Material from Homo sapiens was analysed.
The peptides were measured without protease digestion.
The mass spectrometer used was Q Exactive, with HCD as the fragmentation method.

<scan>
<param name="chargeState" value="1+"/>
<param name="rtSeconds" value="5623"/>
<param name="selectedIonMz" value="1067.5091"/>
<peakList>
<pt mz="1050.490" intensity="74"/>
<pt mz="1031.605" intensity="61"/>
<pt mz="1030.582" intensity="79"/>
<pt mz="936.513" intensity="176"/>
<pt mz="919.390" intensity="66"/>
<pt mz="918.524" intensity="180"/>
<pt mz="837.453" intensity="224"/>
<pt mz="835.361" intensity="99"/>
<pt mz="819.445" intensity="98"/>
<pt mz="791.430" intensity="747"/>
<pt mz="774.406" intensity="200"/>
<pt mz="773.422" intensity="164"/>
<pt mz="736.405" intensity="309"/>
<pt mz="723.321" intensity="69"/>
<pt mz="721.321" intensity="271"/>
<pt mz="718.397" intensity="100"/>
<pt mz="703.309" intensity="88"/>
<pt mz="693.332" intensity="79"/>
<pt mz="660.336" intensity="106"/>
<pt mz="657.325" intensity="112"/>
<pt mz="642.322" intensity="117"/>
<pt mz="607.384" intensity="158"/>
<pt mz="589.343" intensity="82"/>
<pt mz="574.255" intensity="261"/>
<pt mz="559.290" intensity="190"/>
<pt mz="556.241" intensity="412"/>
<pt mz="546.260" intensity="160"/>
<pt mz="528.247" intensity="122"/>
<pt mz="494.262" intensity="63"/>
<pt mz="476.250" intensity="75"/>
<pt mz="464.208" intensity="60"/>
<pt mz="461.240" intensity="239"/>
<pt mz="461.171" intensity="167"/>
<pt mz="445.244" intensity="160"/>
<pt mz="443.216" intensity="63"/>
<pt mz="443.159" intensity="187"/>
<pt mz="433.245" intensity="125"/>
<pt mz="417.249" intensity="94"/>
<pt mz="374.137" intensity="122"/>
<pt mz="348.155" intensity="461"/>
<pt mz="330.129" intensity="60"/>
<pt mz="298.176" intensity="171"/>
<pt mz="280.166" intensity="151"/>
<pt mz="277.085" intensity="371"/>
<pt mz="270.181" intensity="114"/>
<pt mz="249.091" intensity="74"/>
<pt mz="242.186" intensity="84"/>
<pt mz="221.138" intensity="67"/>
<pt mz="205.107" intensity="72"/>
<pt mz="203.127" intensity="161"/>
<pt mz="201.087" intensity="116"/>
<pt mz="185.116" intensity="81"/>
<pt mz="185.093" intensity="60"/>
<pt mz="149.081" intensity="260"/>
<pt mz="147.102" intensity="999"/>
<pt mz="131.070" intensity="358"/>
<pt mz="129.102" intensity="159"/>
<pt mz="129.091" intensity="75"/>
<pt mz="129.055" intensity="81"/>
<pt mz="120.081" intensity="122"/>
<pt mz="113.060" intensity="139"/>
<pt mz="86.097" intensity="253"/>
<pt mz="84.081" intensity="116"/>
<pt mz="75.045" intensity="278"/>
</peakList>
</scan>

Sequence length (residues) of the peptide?
A total of 9 residues.

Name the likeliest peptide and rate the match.
M(+15.99)EPSIFNTL (99%)

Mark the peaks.
86.097 = immonium L/I | 120.081 = immonium F | 249.091 = a2 | 277.085 = b2 | 280.166 = internal-PSI-18 | 298.176 = internal-PSI | 374.137 = b3 | 443.159 = b4-18 | 445.244 = internal-PSIF | 461.171 = b4 | 476.250 = y4-18 | 494.262 = y4 | 546.260 = a5 | 556.241 = b5-18 | 559.290 = internal-PSIFN | 574.255 = b5 | 657.325 = b6-64 | 660.336 = internal-PSIFNT | 693.332 = a6 | 703.309 = b6-18 | 721.321 = b6 | 773.422 = y7-18 | 774.406 = y7-17 | 791.430 = y7 | 835.361 = b7 | 919.390 = b8-17 | 1050.490 = precursor-17
Another precursor seems to contribute: AEFIKFTVI (1+), giving 201.087 = b2 | 348.155 = b3 | 461.240 = b4 | 607.384 = y5 | 736.405 = b6 | 837.453 = b7 | 936.513 = b8